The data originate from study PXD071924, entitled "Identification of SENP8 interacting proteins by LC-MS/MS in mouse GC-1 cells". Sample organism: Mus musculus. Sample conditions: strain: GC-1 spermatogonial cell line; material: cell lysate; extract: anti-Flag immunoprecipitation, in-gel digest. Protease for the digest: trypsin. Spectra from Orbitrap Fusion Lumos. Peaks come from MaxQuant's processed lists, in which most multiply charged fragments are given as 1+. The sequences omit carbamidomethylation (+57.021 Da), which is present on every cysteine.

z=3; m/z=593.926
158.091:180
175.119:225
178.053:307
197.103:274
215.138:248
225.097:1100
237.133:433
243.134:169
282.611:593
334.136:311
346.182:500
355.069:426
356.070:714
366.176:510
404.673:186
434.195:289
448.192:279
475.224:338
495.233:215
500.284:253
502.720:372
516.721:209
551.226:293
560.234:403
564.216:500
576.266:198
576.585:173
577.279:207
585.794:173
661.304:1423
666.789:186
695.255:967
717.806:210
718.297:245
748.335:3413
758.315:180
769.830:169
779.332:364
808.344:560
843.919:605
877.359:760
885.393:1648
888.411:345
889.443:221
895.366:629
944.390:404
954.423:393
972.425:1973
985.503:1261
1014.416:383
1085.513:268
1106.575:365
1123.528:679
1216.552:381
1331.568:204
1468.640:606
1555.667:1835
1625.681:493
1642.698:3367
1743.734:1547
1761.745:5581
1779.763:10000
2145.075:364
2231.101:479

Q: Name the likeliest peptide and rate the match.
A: HSSHDMLSHSWEGNR (very strong)

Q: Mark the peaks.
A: parent+ (1779.763); y(6)+ (748.335); y(14)+ (1642.698); y(8)+ (972.425); y(13)+ (1555.667); y(7)+ (885.393); y(5)+ (661.304); b(2)+ (225.097); b(6)+ (695.255); b(8)-H2O+ (877.359); b(8)+ (895.366); y(12)+ (1468.640); b(5)++ (282.611); b(7)+ (808.344); y(3)+ (346.182); b(5)+ (564.216); y(14)-NH3+ (1625.681); b(10)++ (560.234); y(8)-H2O+ (954.423); b(9)-H2O+ (1014.416); y(10)+ (1216.552); y(4)+ (475.224); b(10)-H2O++ (551.226); y(7)-H2O++ (434.195); b(8)++ (448.192); a(2)+ (197.103); y(9)+ (1085.513); y(1)+ (175.119); b(9)++ (516.721); y(11)+ (1331.568); b(7)++ (404.673); y(1)-NH3+ (158.091); y(13)-NH3++ (769.830)

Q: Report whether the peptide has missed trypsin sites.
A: None were missed.